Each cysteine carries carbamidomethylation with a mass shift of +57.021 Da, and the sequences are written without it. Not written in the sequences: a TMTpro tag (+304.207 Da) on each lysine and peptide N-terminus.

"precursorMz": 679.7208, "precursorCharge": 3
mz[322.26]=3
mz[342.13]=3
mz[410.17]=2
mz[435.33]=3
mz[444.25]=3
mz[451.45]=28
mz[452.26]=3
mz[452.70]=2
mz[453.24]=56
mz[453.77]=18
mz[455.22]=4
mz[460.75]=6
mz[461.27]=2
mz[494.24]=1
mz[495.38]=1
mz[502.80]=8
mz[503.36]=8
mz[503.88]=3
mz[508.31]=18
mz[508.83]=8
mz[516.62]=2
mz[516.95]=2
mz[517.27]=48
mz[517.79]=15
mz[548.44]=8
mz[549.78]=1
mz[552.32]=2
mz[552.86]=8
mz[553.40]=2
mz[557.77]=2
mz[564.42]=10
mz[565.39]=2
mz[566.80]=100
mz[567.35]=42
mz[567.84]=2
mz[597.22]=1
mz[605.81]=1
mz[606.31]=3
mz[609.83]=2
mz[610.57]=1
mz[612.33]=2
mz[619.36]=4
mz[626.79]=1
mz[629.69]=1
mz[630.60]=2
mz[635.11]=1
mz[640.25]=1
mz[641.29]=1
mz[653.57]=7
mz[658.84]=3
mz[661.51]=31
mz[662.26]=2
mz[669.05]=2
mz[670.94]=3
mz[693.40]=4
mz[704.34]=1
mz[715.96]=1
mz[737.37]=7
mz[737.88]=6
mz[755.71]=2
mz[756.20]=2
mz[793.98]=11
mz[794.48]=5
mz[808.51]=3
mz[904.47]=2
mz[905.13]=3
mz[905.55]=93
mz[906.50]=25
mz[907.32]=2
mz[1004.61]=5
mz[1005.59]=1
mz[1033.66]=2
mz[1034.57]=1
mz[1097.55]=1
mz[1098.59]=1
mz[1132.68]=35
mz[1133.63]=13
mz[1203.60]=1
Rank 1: HYVDTLVPDELK (99%)
Elemental formula: C81[13C]14H151N17[15N]4O27; Calculated monoisotopic mass: 2036.1439 Da; Intensity explained: 67%; Bonds covered: 8 of 11; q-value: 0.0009; Protein: Phosphoenolpyruvate carboxylase (ppc, A0A291Q9V6); Location: 815-826; Neutral mass: 2036.141 Da; Order not fixed by the main ion series: H1-D4
Peak assignments: b7++ 566.80 | y5 905.55 | y5++ 453.24 | b6++ 517.27 | b7 1132.68 | y1 451.45 | y5 M+1 906.50 | b6-H2O++ 508.31 | b7 M+1 1133.63 | b11++ 793.98 | y2 564.42 | y6++ 502.80 | b10++ 737.37 | b5++ 460.75 | y6 1004.61 | y3 693.40 | y4 808.51 | y1 M+1 452.26 | b8-H2O++ 606.31 | y8++ 609.83 | b6 1033.66 | y2 M+1 565.39 | y6 M+1 1005.59 | b6 M+1 1034.57

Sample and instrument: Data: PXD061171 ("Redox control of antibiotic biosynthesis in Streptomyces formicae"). The origin of the sample is Streptomyces formicae. Sample conditions: material: whole-cell biomass; medium: SFM agar; time: 5 days growth. The proteins had been digested by trypsin. Recorded with CID fragmentation (instrument: Orbitrap Eclipse). Fragments were measured at unit resolution, so match them within 0.5 m/z.